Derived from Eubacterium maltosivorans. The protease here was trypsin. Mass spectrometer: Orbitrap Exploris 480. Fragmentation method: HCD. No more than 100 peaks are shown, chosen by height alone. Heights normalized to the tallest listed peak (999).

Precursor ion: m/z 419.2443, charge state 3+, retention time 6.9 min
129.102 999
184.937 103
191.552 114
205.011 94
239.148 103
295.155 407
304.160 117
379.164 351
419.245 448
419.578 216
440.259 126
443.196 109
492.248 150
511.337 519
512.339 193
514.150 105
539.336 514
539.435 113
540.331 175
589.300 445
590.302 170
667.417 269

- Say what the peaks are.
  379.164 [y3], 492.248 [y4], 589.300 [y5], 295.155 [y5²⁺], 440.259 [b4], 539.336 [b5], 667.417 [b6], 129.102 [y1-H2O], 239.148 [b2-NH3], 511.337 [a5], 419.245 [p³⁺], 443.196 [internal PICE], 419.578 [p³⁺+i], 512.339 [a5+i], 590.302 [y5+i]

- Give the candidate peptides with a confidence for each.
  VRPSVKPICEK
Estimated probability: 0.99

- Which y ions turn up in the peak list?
  y3, y4 and y5.

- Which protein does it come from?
  Large ribosomal subunit protein bL36 (rpmJ, A0A4P9CAA2), residues 3 to 13.